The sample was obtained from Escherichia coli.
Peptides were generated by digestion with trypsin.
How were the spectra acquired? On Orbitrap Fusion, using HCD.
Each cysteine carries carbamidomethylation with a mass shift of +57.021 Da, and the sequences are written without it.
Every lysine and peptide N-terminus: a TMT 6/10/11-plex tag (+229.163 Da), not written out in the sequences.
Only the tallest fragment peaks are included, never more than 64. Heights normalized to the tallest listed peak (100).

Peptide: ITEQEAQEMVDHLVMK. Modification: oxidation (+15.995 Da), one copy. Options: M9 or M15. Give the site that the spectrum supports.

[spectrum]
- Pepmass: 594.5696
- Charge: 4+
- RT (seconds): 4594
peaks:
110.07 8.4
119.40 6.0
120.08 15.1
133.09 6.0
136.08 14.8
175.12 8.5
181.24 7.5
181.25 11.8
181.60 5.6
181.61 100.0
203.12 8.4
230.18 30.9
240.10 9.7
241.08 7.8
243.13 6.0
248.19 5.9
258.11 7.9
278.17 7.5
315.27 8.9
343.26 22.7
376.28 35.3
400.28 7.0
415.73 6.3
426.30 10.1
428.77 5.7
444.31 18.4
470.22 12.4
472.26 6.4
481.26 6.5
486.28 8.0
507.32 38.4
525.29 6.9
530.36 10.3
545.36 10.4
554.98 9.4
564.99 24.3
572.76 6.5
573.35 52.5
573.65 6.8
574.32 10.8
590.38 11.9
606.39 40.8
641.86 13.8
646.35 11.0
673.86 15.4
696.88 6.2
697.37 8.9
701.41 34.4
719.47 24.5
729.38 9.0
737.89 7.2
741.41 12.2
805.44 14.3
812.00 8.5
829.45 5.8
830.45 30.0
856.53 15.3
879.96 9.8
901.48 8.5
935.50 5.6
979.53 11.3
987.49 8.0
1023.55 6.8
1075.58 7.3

The modification is placed on M9, which gives ITEQEAQEM(+15.99)VDHLVMK. The observation of y2 at 507.32, y3 at 606.39 and y4 at 719.47 is consistent with M9 and inconsistent with M15.

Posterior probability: 99%
Peaks accounted for: 110.07 (Imm-H), 240.10 (int EQ-H2O), 258.11 (int EQ), 315.27 (a1), 343.26 (b1), 376.28 (y1), 426.30 (b2-H2O), 428.77 (y5^2), 444.31 (b2), 481.26 (int HLVM), 486.28 (y6^2), 507.32 (y2), 545.36 (a3), 573.35 (b3), 606.39 (y3), 641.86 (y9-CH4SO^2), 673.86 (y9^2), 701.41 (b4), 719.47 (y4), 729.38 (y10-NH3^2), 737.89 (y10^2), 830.45 (b5), 856.53 (y5), 901.48 (b6)